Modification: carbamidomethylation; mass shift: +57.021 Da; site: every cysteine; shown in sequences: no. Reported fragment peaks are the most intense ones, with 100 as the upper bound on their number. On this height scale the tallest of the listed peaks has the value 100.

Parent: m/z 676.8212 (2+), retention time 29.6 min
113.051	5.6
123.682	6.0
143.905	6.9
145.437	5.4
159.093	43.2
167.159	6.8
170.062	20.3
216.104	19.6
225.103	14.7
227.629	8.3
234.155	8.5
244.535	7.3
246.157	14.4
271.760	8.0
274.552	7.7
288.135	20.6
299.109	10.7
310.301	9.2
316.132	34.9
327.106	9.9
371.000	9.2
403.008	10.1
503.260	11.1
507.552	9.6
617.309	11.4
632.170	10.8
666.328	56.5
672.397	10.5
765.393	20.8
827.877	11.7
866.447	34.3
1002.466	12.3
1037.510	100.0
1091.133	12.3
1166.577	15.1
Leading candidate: WEGNTVYQEAR (99%)
Modifications: none; Monoisotopic mass: 1351.6157 Da; Backbone bonds with an ion: 6 of 10; Species: Homo sapiens; Neutral mass: 1351.628 Da
Assignments:
mz,ion
159.093,imm W
246.157,y2
288.135,a2
316.132,b2
503.260,y4
666.328,y5
765.393,y6
866.447,y7
1037.510,y9

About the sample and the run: Sample origin: Homo sapiens. Peptides were fragmented with HCD.